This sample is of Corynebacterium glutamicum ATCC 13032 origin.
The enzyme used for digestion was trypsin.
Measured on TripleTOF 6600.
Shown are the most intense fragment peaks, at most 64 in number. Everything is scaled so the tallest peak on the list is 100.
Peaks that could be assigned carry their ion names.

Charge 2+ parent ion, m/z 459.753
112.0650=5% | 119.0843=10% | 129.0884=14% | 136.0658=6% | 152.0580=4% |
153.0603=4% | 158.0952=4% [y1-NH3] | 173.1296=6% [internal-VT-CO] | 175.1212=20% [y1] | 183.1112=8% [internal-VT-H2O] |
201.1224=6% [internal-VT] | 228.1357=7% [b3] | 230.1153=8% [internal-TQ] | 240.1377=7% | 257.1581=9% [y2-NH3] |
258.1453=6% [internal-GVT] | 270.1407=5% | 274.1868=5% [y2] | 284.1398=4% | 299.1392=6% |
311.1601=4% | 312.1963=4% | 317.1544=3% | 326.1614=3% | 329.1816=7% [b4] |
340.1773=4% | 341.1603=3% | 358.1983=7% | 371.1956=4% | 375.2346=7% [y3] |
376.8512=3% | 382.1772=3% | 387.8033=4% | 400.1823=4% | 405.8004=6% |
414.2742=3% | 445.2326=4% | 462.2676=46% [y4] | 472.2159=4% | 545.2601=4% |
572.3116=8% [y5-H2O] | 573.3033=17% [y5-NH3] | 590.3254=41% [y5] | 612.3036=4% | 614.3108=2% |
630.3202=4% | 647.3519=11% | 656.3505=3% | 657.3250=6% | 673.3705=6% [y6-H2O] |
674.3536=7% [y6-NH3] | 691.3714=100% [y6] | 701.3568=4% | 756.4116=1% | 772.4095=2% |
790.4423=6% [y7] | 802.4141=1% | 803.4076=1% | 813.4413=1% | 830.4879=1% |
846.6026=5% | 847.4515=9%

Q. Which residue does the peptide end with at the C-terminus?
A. Arginine, written R.

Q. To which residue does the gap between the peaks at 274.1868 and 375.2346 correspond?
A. For a gap of 101.0478, the match is threonine (T), with residue mass 101.0477.

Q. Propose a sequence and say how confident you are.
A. {"AGVTQSTVR": "secure"}

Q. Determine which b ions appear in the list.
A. b3 and b4.